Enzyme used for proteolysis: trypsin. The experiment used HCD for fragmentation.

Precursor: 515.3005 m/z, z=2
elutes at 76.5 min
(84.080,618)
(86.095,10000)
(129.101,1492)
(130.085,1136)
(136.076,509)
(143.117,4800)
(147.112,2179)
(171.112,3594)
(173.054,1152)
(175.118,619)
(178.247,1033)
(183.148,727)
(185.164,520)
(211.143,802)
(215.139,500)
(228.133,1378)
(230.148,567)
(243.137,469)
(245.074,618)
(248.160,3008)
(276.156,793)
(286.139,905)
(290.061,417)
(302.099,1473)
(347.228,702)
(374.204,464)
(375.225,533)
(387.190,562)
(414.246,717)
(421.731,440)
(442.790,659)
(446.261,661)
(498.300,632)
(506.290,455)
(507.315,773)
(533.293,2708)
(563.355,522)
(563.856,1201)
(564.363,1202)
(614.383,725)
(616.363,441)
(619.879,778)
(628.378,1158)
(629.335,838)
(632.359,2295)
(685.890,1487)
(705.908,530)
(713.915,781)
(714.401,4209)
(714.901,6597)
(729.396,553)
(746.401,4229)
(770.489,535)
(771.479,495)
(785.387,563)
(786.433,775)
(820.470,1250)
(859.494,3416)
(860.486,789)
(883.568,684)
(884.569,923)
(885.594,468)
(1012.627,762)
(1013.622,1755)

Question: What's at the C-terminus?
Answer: Lysine, K.

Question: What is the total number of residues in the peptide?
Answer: 10 residues in total.

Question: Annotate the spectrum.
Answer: 84.080 imm(K-NH3), 86.095 imm(L/I), 129.101 y1-H2O, 130.085 y1-NH3, 143.117 a2, 147.112 y1, 171.112 b2, 228.133 int. LN, 276.156 y2, 375.225 y3, 387.190 int. SAVE, 421.731 y8-NH3(2+), 446.261 y4, 506.290 precursor-H2O(2+), 533.293 y5, 632.359 y6, 746.401 y7, 859.494 y8

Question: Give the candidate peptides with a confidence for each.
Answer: GILNVSAVEK
Probability: 99%

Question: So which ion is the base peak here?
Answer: mz=86.095; ion=imm(L/I); description=the immonium ion of leucine or isoleucine

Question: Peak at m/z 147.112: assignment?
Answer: The peak at m/z 147.112 belongs to y1, i.e. the last residue (K), charge 1+.